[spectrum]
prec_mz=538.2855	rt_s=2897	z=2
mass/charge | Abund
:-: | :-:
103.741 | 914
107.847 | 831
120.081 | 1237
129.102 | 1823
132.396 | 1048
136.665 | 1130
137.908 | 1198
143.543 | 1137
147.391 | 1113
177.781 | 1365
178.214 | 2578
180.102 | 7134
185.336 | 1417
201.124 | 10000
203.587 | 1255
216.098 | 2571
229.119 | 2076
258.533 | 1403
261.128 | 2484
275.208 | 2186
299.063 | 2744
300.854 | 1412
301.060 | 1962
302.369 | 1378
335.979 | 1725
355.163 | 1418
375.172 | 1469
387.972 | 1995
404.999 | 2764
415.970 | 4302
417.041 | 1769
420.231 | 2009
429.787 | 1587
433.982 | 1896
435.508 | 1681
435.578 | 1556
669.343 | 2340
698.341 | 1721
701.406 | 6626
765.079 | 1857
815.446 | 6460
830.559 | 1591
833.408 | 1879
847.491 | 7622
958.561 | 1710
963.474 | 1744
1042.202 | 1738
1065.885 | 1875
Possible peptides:
#1 LM(+15.99)NPAIC(+57.02)LK (confidence 90%)
Modifications: oxidation on M2 and carbamidomethylation on C7
Molecular formula: C46H82N12O13S2
Calculated monoisotopic mass: 1074.5566 Da
Error: -0.1 ppm
Intensity explained: 18%
Bond coverage: 3 of 8
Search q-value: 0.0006
Source protein: Serine repeat antigen 1 (PBANKA_0305100, A0A509AH14)
Residues: 763-771
Organism: Plasmodium berghei
Measured neutral mass: 1074.556 Da
Stretches of unproven order: L1-M2, P4-I6, C7-K9
Peak assignments:
- y1-H2O, 129.10
- b2, 261.13
- b3, 375.17
- y3, 420.23
- y6, 701.41
- y7, 815.45

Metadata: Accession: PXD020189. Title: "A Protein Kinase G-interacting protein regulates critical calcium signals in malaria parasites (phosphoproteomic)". This sample is of Plasmodium berghei ANKA origin. Proteins were cut into peptides with trypsin. Data acquired on Orbitrap Fusion Lumos.